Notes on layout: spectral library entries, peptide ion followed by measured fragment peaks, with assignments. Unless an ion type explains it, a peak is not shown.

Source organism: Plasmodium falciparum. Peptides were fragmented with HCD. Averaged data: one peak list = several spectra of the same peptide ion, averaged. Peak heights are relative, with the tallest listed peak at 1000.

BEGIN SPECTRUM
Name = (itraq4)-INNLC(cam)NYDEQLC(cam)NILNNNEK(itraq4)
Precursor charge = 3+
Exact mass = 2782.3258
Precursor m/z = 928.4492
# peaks
1151.522 | 67 [b8] / 1036.498 | 82 [b7] / 875.471 | 184 [y6] / 873.438 | 154 [b6] / 762.385 | 189 [y5]
759.395 | 117 [b5] / 745.362 | 77 [y5-NH3] / 648.343 | 105 [y4] / 534.300 | 102 [y3] / 420.257 | 137 [y2]
402.246 | 137 [y2-H2O] / 388.165 | 87 [internal NLC(cam)] / 342.177 | 74 [internal NNL] / 291.214 | 1000 [y1] / 258.193 | 71 [b1]
145.108 | 335 [cleaved tag] / 136.076 | 461 [imm Y] / 133.043 | 116 [imm C(cam)]
END SPECTRUM
Match confidence: 99%

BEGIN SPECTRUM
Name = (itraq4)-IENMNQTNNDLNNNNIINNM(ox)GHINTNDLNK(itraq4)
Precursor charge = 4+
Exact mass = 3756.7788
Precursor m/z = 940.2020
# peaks
1318.583 | 130 [b10] / 1290.609 | 140 [a10] / 1269.662 | 121 [y10] / 1075.594 | 300 [y8] / 975.477 | 173 [b7]
962.508 | 524 [y7] / 945.476 | 142 [y7-NH3] / 879.441 | 307 [y14++] / 874.427 | 566 [b6] / 848.462 | 284 [y6]
847.443 | 332 [y14-CH4SO++] / 822.902 | 296 [y13++] / 746.368 | 647 [b5] / 632.323 | 607 [b4] / 604.327 | 197 [a4]
518.345 | 380 [y3] / 501.282 | 574 [b3] / 405.260 | 453 [y2] / 387.238 | 201 [b2] / 344.121 | 191 [internal NND]
343.162 | 132 [internal NDL] / 343.137 | 207 [internal NNN] / 342.179 | 171 [internal LNN] / 291.216 | 1000 [y1] / 258.194 | 188 [b1]
230.078 | 334 [internal ND] / 229.094 | 625 [internal NN] / 228.136 | 185 [internal LN] / 216.099 | 199 [internal TN] / 202.083 | 154 [internal ND-CO]
200.140 | 139 [internal LN-CO] / 145.109 | 401 [cleaved tag] / 110.072 | 294 [imm H] / 102.055 | 123 [imm E] / 101.071 | 136 [imm Q]
END SPECTRUM
Match confidence: 99%